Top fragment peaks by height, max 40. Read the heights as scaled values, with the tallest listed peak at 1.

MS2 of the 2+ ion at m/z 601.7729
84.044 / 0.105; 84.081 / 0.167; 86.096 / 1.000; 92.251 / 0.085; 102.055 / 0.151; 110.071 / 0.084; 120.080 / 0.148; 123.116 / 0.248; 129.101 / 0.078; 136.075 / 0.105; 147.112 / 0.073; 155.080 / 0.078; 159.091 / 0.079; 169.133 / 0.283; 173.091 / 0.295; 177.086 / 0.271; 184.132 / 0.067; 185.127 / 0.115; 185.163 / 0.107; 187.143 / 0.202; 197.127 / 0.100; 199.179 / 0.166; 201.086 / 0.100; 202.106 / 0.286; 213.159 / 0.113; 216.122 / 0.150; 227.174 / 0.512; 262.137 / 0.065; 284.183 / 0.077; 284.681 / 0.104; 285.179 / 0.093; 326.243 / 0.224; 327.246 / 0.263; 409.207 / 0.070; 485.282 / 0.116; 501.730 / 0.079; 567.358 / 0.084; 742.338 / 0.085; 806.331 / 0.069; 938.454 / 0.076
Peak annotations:
147.11	y1 +K
262.14	y2 +D
409.21	y3 +F
806.33	y6 +M(+15.99)SY
501.73	y8²⁺ +PV
201.09	b2 +AE
129.10	y1-H2O
742.34	y6-CH4SO
938.45	y8-CH4SO
173.09	a2
84.04	Imm-E-H2O
84.08	Imm-K-NH3
102.06	Imm-E
120.08	Imm-F
136.08	Imm-Y
Sequence: AEPVM(+15.99)SYFDK
Match confidence: 0.80
Alternatives: anything else, probability 0.20

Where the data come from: Enzyme: trypsin. Dissociation method: HCD.